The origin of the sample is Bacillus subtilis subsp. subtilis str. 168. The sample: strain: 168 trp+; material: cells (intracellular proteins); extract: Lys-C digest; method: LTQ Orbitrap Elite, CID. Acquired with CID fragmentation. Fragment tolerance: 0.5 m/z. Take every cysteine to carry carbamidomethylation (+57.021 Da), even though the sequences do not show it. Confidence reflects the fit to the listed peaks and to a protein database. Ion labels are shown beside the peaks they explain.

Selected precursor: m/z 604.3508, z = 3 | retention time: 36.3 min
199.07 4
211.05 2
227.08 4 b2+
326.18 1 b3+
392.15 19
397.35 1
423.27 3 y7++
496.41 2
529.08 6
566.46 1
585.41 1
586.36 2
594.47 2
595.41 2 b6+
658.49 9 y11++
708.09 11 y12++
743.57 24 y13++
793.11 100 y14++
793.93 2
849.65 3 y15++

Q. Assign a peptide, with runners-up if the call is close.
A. LIVAVVQDQDSNRLLK - very strong, 99%